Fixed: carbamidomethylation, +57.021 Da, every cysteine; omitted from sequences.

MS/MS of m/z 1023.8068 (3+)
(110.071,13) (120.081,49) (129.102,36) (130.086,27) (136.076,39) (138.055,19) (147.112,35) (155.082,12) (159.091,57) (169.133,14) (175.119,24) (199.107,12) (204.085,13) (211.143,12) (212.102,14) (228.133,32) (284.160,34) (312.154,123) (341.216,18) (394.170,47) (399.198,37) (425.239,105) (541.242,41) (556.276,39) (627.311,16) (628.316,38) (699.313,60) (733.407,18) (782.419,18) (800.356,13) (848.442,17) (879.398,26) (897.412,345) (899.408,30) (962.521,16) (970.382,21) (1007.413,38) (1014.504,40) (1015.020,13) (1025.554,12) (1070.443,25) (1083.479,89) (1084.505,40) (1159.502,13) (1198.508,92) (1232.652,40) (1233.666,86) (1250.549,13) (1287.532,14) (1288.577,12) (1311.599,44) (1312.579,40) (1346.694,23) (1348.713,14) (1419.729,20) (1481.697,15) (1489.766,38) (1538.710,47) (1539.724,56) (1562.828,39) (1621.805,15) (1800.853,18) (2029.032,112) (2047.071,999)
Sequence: QAIDDDSNQTAQMIGGILDWPTGTFCSK
How sure: 0.90
Chemical formula: C130H201N35O47S2
Monoisotopic mass: 3068.3856 Da
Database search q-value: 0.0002
Measured neutral mass: 3068.399 Da
Annotation:
(110.071,13) [?] (120.081,49) [imm. F] (129.102,36) [y1-18] (130.086,27) [y1-17] (136.076,39) [?] (138.055,19) [?] (147.112,35) [y1] (155.082,12) [?] (159.091,57) [imm. W] (169.133,14) [?] (175.119,24) [?] (199.107,12) [?] (204.085,13) [?] (211.143,12) [?] (212.102,14) [?] (228.133,32) [IGG internal] (284.160,34) [?] (312.154,123) [?] (341.216,18) [IGGI internal] (394.170,47) [y3] (399.198,37) [?] (425.239,105) [?] (541.242,41) [y4] (556.276,39) [?] (627.311,16) [?] (628.316,38) [?] (699.313,60) [y6] (733.407,18) [?] (782.419,18) [?] (800.356,13) [y7] (848.442,17) [?] (879.398,26) [y8-18] (897.412,345) [y8] (899.408,30) [?] (962.521,16) [?] (970.382,21) [b9-17] (1007.413,38) [?] (1014.504,40) [?] (1015.020,13) [?] (1025.554,12) [?] (1070.443,25) [b10-18] (1083.479,89) [y9] (1084.505,40) [?] (1159.502,13) [b11] (1198.508,92) [y10] (1232.652,40) [?] (1233.666,86) [?] (1250.549,13) [?] (1287.532,14) [b12] (1288.577,12) [?] (1311.599,44) [y11] (1312.579,40) [y24-18^2] (1346.694,23) [?] (1348.713,14) [?] (1419.729,20) [?] (1481.697,15) [y13] (1489.766,38) [?] (1538.710,47) [y14] (1539.724,56) [y14 iso1] (1562.828,39) [?] (1621.805,15) [?] (1800.853,18) [?] (2029.032,112) [?] (2047.071,999) [?]

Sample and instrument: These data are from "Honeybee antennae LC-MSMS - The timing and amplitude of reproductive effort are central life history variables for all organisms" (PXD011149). Sampled organism(s): Apis mellifera. enzyme=trypsin. Measurements were performed with Q Exactive as the instrument.